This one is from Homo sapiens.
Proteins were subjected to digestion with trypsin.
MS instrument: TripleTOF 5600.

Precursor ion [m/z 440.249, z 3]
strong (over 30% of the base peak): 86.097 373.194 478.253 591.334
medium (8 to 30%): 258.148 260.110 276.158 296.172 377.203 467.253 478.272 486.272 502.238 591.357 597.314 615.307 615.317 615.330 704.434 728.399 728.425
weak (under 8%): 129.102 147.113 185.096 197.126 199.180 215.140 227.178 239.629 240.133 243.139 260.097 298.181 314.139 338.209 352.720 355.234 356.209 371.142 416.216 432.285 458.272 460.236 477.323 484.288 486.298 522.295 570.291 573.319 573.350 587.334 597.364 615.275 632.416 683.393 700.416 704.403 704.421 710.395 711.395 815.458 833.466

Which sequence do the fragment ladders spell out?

The precursor is at m/z 440.249, its charge is 3+, and its neutral mass is 1317.725 Da.

y-ion series, C-terminus onward, starting at 19.018 (water plus a proton):
y1 147.113: +128.095 = K
y2 276.158: +129.045 = E
y3 377.203: +101.045 = T
y4 478.253: +101.050 = T
y5 591.334: +113.081 = L/I
y6 704.421: +113.087 = L/I
y7 833.466: +129.045 = E
Remaining mass between the last y ion and MH+: 485.27 = a stretch of undetermined residues

b ladder as read from the N-terminus, with a proton (1.007) as the base:
b2 260.110: +259.103 = maybe C(+57.02) + V, or M + Q; order not shown
b3 373.194: +113.084 = L/I
b4 486.272: +113.078 = L/I
b5 615.317: +129.045 = E
b6 728.399: +113.082 = L/I

What the steps support is <259.103>LLELLTTEK; they leave the rest open. I and L are not distinguished.

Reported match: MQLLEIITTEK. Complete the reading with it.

MQ weighs 259.099, for the gap of 259.103.
Peptide mass: 1317.721 Da (calculated).

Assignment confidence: 0.99
Fragment matches:
ion	m/z
y4+	478.253
y5+	591.334
b3+	373.194
immonium L/I	86.097
b6+	728.399
y3+	377.203
b2+	260.110
b4+	486.272
y5++	296.172
b5+	615.317
y2-H2O+	258.148
b5-H2O+	597.314
y2+	276.158
internal QLL	355.234
y1+	147.113
internal IT	215.140
y4-H2O+	460.236
y6++	352.720
y1-H2O+	129.102
y6+	704.421
y7+	833.466
b6-H2O+	710.395
y5-H2O+	573.319
y4++	239.629
y7-H2O+	815.458